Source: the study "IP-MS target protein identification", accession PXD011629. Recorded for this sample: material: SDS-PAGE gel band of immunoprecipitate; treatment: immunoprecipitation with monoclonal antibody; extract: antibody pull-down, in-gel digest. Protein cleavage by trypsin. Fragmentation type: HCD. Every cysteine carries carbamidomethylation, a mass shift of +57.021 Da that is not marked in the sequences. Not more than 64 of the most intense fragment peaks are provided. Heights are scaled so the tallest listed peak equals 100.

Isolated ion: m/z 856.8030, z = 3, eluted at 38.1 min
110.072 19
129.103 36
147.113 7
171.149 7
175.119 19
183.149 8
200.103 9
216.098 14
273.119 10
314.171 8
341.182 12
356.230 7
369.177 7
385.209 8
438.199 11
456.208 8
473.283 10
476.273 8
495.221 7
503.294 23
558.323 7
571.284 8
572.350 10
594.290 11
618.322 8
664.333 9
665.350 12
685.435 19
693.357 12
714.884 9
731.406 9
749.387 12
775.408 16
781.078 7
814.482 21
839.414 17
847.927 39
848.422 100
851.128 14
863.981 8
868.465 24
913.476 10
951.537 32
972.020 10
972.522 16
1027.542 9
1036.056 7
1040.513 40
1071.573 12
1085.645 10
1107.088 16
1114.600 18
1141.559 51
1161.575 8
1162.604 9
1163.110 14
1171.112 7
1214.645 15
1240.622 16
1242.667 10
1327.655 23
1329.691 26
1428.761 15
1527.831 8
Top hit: KVQAAQSEAKVVSQYHELVVQAR
Estimated confidence: very high, 99%
Modifications: none
Error: +2.0 ppm
Explained intensity: 38%
Backbone bonds with an ion: 18 of 22
Protein match: MICOS complex subunit MIC60 (IMMT, Q16891)
Residues: 344-366
Organism: Homo sapiens
Observed mass: 2567.387 Da
Order taken from the database: K1-V2, S7-E8, V20-A22
Ions assigned: immonium H at 110.072 | y1+ at 175.119 | b3+ at 356.230 | y4+ at 473.283 | y8++ at 476.273 | y5+ at 572.350 | y11++ at 665.350 | y6+ at 685.435 | y12++ at 714.884 | y21+++ at 781.078 | y7+ at 814.482 | parent-NH3+++ at 851.128 | y15++ at 863.981 | b9+ at 913.476 | y8+ at 951.537 | y17++ at 972.020 | y17++ iso1 at 972.522 | y18-NH3++ at 1027.542 | y18++ at 1036.056 | y19++ at 1071.573 | y20++ at 1107.088 | y9+ at 1114.600 | y21-NH3++ at 1162.604 | y21-NH3++ iso1 at 1163.110 | y21++ at 1171.112 | y10+ at 1242.667 | y11+ at 1329.691 | y12+ at 1428.761 | y13+ at 1527.831